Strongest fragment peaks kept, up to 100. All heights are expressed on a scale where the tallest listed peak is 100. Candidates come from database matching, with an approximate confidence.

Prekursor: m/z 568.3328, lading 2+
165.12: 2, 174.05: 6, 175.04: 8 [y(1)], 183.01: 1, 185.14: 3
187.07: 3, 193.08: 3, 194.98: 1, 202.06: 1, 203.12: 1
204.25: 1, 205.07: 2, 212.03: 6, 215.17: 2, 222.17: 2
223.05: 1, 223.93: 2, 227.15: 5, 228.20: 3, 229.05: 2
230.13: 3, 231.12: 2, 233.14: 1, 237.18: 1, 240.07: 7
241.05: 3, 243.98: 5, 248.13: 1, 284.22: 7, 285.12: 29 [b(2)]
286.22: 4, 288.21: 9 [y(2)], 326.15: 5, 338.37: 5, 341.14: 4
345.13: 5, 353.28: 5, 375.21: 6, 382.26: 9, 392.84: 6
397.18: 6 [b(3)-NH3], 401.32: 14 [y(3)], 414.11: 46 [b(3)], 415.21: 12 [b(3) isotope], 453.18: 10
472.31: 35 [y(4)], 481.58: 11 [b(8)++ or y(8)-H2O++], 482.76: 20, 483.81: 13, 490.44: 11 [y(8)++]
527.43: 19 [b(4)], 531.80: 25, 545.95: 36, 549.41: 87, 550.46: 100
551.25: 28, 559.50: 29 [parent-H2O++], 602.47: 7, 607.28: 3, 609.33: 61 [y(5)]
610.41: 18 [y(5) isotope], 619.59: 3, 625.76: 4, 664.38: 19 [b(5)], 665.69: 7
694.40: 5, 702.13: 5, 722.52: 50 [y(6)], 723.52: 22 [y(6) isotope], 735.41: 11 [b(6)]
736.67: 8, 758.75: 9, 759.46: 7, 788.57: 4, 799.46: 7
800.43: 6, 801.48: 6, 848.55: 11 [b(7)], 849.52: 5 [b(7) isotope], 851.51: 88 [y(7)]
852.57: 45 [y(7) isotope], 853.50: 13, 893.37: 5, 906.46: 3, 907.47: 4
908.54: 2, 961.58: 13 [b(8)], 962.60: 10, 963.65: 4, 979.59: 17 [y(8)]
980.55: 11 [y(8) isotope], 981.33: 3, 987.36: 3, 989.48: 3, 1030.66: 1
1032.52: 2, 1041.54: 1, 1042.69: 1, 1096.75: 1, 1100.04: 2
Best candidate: (cam)-VQELHALLR, 85%
Elemental formula: C50H86N16O14
Calculated mass: 1134.6509 Da
Precursor error: +0.1 ppm
Backbone bonds with an ion: 8 of 8
Neutral mass: 1134.651 Da
Order not shown by the fragments: none

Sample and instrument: Origin (species): Populus tremula x Populus alba. The study asks whether poplar LYM2 paralogs and PcLYM2-2 splice variants are made as proteins and bind chitin. Leaf protein extracts of soil-grown grey poplar were enriched on chitin magnetic beads, and the pull-downs were separated by SDS-PAGE, digested in-gel and analysed by LC-MS/MS; there is no control group. Recorded for this sample: strain: INRA 717-1B4; material: leaf; extract: chitin bead affinity pull-down, SDS-PAGE gel slice in-gel tryptic digest. The digestion used trypsin. The mass spectrometer was LTQ Orbitrap Velos. Fragments were measured at unit resolution, so match them within 0.5 m/z.